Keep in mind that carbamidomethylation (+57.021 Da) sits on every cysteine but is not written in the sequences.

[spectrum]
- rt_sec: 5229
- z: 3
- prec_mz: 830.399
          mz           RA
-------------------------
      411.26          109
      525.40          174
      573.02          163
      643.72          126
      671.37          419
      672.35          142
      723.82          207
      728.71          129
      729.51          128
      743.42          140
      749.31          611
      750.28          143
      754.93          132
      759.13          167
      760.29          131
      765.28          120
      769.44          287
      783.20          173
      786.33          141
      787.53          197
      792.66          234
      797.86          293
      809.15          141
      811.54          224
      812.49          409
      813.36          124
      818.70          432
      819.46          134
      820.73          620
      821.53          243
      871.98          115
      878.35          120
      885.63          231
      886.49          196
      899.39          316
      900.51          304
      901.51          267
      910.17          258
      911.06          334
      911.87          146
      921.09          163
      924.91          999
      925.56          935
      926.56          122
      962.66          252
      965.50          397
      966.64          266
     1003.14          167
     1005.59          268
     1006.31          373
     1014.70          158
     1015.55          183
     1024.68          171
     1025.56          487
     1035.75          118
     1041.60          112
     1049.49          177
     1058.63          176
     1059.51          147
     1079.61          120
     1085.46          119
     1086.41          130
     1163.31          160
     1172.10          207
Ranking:
- EDFKERLDEYDYSKPLEGQK | 0.90
Elemental formula: C110H165N27O39 | Matched intensity: 14% | Backbone bonds with an ion: 6 of 19 | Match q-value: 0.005 | Observed mass: 2488.175 Da | Order not fixed by the main ion series: E1-D2, F3-E5, R6-L7, D8-D11, Y12-K14, P15-E17, G18-K20
What each peak is: 671.37 -> y(6), 525.40 -> y(9)^2, 786.33 -> y(13)^2, 921.09 -> y(15)^2, 749.31 -> y(18)^3, 910.17 -> b(14)^2, 1079.61 -> b(17)^2, 1049.49 -> y(9) or y(17)^2, 672.35 -> y(6) 13C

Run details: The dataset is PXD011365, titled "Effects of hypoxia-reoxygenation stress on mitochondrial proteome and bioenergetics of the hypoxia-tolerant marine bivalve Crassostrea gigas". Sample organism: Magallana gigas. Protease for the digest: trypsin. Peptides were fragmented with CID. Fragments were measured at unit resolution, so match them within 0.5 m/z.